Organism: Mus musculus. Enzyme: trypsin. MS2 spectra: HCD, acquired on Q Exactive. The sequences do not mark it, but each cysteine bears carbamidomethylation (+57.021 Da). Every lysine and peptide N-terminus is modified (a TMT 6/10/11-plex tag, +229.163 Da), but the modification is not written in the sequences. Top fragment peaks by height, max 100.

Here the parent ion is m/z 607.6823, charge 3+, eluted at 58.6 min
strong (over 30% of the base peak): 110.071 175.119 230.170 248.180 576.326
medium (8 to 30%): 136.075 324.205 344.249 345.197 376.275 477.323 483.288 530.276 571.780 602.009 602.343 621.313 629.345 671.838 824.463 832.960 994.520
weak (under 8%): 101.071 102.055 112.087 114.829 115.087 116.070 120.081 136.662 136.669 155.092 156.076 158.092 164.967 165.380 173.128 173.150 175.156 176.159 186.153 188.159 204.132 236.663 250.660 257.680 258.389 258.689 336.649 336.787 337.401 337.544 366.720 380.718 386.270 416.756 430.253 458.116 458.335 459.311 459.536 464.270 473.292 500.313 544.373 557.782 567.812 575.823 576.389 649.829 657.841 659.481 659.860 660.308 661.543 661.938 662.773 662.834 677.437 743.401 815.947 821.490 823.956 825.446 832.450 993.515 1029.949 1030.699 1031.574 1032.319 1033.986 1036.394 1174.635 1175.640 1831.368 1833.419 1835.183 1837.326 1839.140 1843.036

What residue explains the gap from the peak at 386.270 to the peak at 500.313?
Peak-to-peak difference 114.043; matches asparagine (N), residue mass 114.043.

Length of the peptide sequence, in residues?
Number of residues: 11.

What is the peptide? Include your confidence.
* RNPYVLSDKDR | 0.98

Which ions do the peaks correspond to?
ion	m/z
y1	175.119
y3(2+)	324.205
b1	386.270
b2	500.313
b2(2+)	250.660
b4(2+)	380.718
b5(2+)	430.253
b8	1174.635
y1-NH3	158.092
b2-NH3	483.288
b4-NH3	743.401
prec-NH3(3+)	602.009
imm(R-NH3)	112.087
imm(Y)	136.075
whole tag	230.170
prec-NH3(3+) 13C	602.343
b8 13C	1175.640